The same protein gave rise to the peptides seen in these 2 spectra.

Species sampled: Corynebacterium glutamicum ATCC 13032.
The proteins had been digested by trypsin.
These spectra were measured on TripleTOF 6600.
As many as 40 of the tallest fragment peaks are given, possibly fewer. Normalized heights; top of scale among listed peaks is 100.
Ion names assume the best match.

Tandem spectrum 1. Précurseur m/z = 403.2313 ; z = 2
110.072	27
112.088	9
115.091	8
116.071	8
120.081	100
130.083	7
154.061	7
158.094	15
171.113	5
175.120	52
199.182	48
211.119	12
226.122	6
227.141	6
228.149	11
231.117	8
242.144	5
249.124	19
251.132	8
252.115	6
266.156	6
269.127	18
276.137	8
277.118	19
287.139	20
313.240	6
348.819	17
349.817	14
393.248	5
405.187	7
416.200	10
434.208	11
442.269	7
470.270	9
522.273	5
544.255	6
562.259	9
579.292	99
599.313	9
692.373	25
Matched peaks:
ion	m/z
y1 +R	175.120
y4 +AFE	522.273
y5 +G	579.292
y6 +I	692.373
y1-NH3	158.094
y2-NH3	287.139
y3-NH3	434.208
y5-NH3	562.259
a2	199.182
internal IG	171.113
internal FE-CO	249.124
internal GAF	276.137
internal FE	277.118
imm R-NH3	112.088
imm F	120.081
Best hit: IIGAFER
Estimated confidence: 0.98

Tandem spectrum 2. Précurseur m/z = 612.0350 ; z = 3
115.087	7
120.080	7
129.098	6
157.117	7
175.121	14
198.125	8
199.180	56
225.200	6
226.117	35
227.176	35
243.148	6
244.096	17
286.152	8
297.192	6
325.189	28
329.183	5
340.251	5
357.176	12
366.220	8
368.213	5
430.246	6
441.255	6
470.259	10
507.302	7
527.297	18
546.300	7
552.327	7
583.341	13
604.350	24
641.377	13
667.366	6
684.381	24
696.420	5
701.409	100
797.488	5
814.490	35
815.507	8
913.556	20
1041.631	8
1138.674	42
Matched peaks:
ion	m/z
y1 +R	175.121
y4 +FGK	507.302
y5 +P	604.350
y6 +P	701.409
y7 +L	814.490
y8 +V	913.556
y9 +Q	1041.631
y10 +P	1138.674
b2 +II	227.176
b7	696.420
y6-NH3	684.381
a2	199.180
internal PQ-CO	198.125
internal PQ	226.117
internal PQV	325.189
internal LDGA	357.176
internal PFGK	430.246
internal PPFGK	527.297
imm F	120.080
Best hit: IILLDGAPQVLPPFGKR
Estimated confidence: 0.99

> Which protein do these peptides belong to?
NADH:ubiquinone reductase (non-electrogenic) (Cgl1465, Q79VG1).

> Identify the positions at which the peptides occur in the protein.
IIGAFER (149-155), IILLDGAPQVLPPFGKR (209-225).

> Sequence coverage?
Coverage: 24 of 467 residues, 5%.